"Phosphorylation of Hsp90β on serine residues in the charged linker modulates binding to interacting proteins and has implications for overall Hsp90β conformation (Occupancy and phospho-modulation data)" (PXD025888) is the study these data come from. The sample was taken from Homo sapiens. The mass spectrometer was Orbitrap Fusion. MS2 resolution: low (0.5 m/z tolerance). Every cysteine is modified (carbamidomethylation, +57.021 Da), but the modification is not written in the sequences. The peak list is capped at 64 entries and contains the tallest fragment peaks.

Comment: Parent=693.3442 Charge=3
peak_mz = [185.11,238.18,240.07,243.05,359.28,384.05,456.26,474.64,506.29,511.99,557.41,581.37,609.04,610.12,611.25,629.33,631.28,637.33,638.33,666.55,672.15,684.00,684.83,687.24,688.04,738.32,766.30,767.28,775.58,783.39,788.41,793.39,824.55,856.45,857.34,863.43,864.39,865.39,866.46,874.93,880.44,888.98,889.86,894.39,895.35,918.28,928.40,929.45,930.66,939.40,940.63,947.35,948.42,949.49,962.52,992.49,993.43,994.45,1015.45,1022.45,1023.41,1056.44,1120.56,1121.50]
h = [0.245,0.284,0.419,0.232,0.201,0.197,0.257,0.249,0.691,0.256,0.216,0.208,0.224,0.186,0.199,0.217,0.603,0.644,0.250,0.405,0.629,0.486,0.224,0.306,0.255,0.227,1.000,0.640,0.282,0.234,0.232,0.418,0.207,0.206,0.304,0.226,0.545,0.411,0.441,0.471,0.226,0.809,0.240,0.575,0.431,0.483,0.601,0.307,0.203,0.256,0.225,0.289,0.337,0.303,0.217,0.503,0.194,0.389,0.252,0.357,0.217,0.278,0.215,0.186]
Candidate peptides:
1) R[Label:13C(6)15N(4)]PLEMEQQQAYR[Label:13C(6)15N(4)]PEM[Oxidation]K[Label:13C(6)15N(2)] (confidence 0.99)
PTMs: a heavy SILAC label on R1, a heavy SILAC label on R12, oxidation on M15 and a heavy SILAC label on K16 | Formula: C68[13C]18H140N16[15N]10O28S2 | Monoisotopic mass: 2077.0079 Da | Intensity explained: 38% | Bond coverage: 10 of 15 | Protein: Heterogeneous nuclear ribonucleoprotein U-like protein 1 (HNRNPUL1, Q9BUJ2) | Taxon: Homo sapiens | Observed mass: 2077.011 Da
What each peak is:
b6 766.30
b14^2+ 888.98
b4 506.29
b5 637.33
b6 isotope 767.28
y7 928.40
b7 894.39
b8 1022.45
y7 isotope 929.45
precursor-H2O^3+ 687.24
y6 857.34
y8 1056.44
b8^2+ 511.99
b5 isotope 638.33
a6 738.32
b15^2+ 962.52
b8 isotope 1023.41
b13^2+ 824.55
b3-H2O 359.28
b10^2+ 611.25